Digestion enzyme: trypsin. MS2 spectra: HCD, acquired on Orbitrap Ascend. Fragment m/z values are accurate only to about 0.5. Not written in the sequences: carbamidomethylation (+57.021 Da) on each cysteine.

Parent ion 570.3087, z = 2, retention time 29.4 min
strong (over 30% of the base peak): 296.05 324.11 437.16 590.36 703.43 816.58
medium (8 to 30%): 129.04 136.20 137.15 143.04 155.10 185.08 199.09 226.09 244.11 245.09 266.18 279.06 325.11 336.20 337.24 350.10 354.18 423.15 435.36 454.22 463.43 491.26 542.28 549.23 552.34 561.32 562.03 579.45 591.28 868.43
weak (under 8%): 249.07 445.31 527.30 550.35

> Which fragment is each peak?
155.10 = y1 +K(+8), 226.09 = y2 +A, 354.18 = y3 +Q, 491.26 = y4 +H, 590.36 = y5 +V, 703.43 = y6 +L, 816.58 = y7 +L, 324.11 = b2 +CY, 437.16 = b3 +L, 137.15 = y1-H2O, 336.20 = y3-H2O, 337.24 = y3-NH3, 296.05 = a2, 561.32 = prec-H2O++, 136.20 = imm Y, 591.28 = y5 13C

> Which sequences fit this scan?
#1 CYLLVHQAK(+8): 99%

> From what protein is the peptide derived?
RNA cytosine C(5)-methyltransferase NSUN2 (NSUN2, Q08J23), residues 221 to 229.